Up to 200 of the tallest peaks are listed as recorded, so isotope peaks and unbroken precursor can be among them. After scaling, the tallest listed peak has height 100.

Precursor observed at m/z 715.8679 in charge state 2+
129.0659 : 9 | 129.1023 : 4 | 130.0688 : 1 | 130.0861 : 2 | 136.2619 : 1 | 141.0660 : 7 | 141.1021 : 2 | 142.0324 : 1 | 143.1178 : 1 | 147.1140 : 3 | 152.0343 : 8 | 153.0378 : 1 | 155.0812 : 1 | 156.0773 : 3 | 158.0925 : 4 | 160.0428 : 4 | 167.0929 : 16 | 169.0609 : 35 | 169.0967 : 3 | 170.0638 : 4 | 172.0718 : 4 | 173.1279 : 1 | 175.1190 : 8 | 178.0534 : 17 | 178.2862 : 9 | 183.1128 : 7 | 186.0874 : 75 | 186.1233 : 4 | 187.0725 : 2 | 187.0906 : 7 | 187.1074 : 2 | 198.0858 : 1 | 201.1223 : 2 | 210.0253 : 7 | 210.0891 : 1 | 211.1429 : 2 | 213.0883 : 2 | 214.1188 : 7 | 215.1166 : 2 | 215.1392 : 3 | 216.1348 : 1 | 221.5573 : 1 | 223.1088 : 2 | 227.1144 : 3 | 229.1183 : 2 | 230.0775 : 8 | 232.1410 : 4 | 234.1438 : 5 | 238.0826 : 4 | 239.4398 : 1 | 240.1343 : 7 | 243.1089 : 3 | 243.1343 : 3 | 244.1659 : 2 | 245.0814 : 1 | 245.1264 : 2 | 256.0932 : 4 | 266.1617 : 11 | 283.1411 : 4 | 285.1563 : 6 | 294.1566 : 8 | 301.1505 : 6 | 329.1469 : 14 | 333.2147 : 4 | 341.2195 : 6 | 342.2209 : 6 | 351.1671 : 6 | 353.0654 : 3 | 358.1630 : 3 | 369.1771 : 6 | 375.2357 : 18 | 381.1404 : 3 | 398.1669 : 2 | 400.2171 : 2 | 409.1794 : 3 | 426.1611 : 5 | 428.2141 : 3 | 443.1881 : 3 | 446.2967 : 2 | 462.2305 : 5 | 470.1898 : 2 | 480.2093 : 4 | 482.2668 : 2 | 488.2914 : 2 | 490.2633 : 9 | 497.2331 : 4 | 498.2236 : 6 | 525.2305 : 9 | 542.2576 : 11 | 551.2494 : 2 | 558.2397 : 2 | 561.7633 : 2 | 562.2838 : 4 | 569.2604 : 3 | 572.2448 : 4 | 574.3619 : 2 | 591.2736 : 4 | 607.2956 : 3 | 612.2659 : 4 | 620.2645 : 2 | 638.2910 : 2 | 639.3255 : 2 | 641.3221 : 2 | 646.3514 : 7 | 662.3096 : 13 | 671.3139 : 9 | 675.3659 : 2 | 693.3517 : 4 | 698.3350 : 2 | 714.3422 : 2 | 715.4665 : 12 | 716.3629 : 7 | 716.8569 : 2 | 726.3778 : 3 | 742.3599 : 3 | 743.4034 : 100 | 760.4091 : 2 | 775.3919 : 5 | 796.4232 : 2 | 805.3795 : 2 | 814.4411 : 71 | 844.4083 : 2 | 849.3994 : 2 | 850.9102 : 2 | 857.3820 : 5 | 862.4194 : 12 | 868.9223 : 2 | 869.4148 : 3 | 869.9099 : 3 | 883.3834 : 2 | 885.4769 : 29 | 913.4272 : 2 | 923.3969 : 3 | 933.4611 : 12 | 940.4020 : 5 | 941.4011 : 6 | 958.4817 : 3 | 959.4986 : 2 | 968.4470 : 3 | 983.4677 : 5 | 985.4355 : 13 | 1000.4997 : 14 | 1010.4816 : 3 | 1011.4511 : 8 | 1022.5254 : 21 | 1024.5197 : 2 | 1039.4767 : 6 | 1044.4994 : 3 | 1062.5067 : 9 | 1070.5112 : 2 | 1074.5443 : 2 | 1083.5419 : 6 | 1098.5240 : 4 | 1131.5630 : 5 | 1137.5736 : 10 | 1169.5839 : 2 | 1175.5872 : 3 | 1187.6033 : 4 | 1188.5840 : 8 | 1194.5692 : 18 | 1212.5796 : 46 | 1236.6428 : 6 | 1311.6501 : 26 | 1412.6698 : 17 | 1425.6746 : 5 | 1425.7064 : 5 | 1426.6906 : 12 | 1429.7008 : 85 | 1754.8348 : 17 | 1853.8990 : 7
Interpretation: (+57.02)-HVDYVADQIVSK
Estimated probability: 0.60
Runners-up: H(+57.02)VDYVADQIVSK (prob. 0.25)
Taxon: Mus musculus
Peaks accounted for (best match): y1-H2O = 129.1023 | y1-NH3 = 130.0861 | y1 = 147.1140 | a1 = 167.0929 | y2-H2O = 216.1348 | y2 = 234.1438 | a2 = 266.1617 | b2 = 294.1566 | y3 = 333.2147 | b3 = 409.1794 | y4 = 446.2967 | b4 = 572.2448 | y5 = 574.3619 | b5 = 671.3139 | b6 = 742.3599 | y7-NH3 = 743.4034 | y7 = 760.4091 | b7 = 857.3820 | b8 = 985.4355 | b9 = 1098.5240 | y10 = 1137.5736 | y11 = 1236.6428

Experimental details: The sample is from Mus musculus. Digestion enzyme: trypsin. Acquisition was done on Orbitrap Fusion Lumos. Peaks come from MaxQuant's processed lists, in which most multiply charged fragments are given as 1+.